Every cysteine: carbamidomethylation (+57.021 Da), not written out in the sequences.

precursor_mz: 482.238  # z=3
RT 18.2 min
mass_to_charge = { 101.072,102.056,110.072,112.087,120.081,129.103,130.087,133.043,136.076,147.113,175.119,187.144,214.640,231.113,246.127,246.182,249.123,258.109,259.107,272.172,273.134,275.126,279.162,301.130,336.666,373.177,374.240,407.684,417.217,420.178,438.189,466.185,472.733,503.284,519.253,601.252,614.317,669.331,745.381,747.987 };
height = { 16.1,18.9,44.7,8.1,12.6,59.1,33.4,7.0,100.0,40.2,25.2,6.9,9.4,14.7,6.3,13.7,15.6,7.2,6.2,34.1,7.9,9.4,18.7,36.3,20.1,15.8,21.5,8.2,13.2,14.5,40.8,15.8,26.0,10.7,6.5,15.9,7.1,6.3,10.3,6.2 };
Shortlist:
1. YHHYVNQEGAVK: confident
Modifications: none | Elemental formula: C65H93N19O19 | Share of listed intensity explained: 65% | Bonds covered: 9 of 11 | Measured neutral mass: 1443.692 Da
Peak assignments:
147.11,y1
246.18,y2
374.24,y4
503.28,y5
745.38,y7
301.13,b2
438.19,b3
601.25,b4
407.68,b6(2+)
129.10,y1-H2O
130.09,y1-NH3
614.32,y6-NH3
420.18,b3-H2O
273.13,a2
258.11,int. QE
275.13,int. HH
101.07,imm. Q
102.06,imm. E
110.07,imm. H
136.08,imm. Y

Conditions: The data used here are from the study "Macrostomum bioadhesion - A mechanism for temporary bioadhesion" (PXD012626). The sample was sourced from Macrostomum lignano. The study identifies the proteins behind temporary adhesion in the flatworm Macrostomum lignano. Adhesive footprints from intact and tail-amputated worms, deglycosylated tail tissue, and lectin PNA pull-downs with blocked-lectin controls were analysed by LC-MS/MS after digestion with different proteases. Cleavage enzyme: trypsin. Fragment spectra were generated by HCD and measured on Q Exactive.